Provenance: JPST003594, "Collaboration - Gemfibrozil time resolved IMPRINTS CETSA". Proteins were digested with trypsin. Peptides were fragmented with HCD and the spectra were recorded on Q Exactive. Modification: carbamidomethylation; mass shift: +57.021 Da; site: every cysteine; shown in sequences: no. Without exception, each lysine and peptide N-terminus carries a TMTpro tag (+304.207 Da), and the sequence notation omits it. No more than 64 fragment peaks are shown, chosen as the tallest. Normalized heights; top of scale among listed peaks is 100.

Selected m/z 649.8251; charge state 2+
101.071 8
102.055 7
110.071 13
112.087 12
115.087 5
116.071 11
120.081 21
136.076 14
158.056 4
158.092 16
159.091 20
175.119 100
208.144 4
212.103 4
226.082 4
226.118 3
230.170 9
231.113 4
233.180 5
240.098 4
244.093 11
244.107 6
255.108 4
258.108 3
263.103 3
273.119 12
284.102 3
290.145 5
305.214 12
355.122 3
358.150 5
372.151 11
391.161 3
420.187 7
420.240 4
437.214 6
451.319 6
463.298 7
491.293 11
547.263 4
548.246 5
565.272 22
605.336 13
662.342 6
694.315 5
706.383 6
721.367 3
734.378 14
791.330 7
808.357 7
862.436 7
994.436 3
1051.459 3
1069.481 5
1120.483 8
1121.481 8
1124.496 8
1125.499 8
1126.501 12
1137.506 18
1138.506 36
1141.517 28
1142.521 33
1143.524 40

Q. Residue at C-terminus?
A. The residue is arginine (R).

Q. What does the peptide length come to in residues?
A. 7 amino acid residues.

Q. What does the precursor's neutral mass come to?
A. 1297.636 Da, where the mass equals 2 times (m/z − 1.00728).

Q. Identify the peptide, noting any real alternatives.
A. WNEQFDR
Reliability: 0.99
Other possibilities: n/a

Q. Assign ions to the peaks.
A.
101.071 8 immonium Q
102.055 7 immonium E
110.071 13 n/a
112.087 12 immonium R-NH3
115.087 5 n/a
116.071 11 n/a
120.081 21 immonium F
136.076 14 n/a
158.056 4 n/a
158.092 16 y(1)-NH3
159.091 20 immonium W
175.119 100 y(1)
208.144 4 n/a
212.103 4 n/a
226.082 4 internal NE-H2O
226.118 3 n/a
230.170 9 n/a
231.113 4 n/a
233.180 5 n/a
240.098 4 internal EQ-H2O
244.093 11 internal NE
244.107 6 n/a
255.108 4 n/a
258.108 3 internal EQ
263.103 3 internal FD
273.119 12 y(2)-NH3
284.102 3 n/a
290.145 5 y(2)
305.214 12 tag ion
355.122 3 n/a
358.150 5 n/a
372.151 11 internal NEQ
391.161 3 internal QFD
420.187 7 y(3)-NH3
420.240 4 n/a
437.214 6 y(3)
451.319 6 n/a
463.298 7 a(1)
491.293 11 b(1)
547.263 4 y(4)-H2O
548.246 5 y(4)-NH3
565.272 22 y(4)
605.336 13 b(2)
662.342 6 n/a
694.315 5 y(5)
706.383 6 a(3)
721.367 3 n/a
734.378 14 b(3)
791.330 7 y(6)-NH3
808.357 7 y(6)
862.436 7 b(4)
994.436 3 n/a
1051.459 3 n/a
1069.481 5 n/a
1120.483 8 n/a
1121.481 8 n/a
1124.496 8 n/a
1125.499 8 n/a
1126.501 12 n/a
1137.506 18 n/a
1138.506 36 n/a
1141.517 28 n/a
1142.521 33 n/a
1143.524 40 n/a